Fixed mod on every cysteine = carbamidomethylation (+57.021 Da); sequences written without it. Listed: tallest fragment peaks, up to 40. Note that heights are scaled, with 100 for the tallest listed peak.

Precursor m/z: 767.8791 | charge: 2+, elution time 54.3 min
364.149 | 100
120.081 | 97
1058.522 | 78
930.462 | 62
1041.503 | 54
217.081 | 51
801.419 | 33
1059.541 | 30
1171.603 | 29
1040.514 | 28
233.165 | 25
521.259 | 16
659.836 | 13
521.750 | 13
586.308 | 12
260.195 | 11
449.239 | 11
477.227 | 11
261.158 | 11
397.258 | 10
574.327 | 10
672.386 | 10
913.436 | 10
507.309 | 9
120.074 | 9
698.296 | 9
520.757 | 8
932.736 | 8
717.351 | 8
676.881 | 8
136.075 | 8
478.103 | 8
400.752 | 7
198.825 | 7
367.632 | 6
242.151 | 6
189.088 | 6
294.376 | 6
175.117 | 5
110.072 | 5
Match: TDFIQEEFQHLK
Reliability: confident
Mods: none
Precursor error: -1.8 ppm
Explained intensity: 83%
Protein: Tafazzin (TAFAZZIN, Q16635)
Precursor neutral mass: 1533.744 Da
Stretches of unproven order: F8-Q9, L11-K12
What each peak is: y2 = 260.195, y3 = 397.258, y5 = 672.386, y6 = 801.419, y7 = 930.462, y8 = 1058.522, y9 = 1171.603, y9 2+ = 586.308, y10 2+ = 659.836, y11 2+ = 717.351, b2 = 217.081, b3 = 364.149, b4 = 477.227, y7-NH3 = 913.436, y8-H2O = 1040.514, y8-NH3 = 1041.503, y8-H2O 2+ = 520.757, y8-NH3 2+ = 521.259, a2 = 189.088, a4 = 449.239, internal FI-CO = 233.165, internal FI = 261.158, imm. H = 110.072, imm. F = 120.081

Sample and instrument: The material is from Homo sapiens. Fragmentation technique: HCD.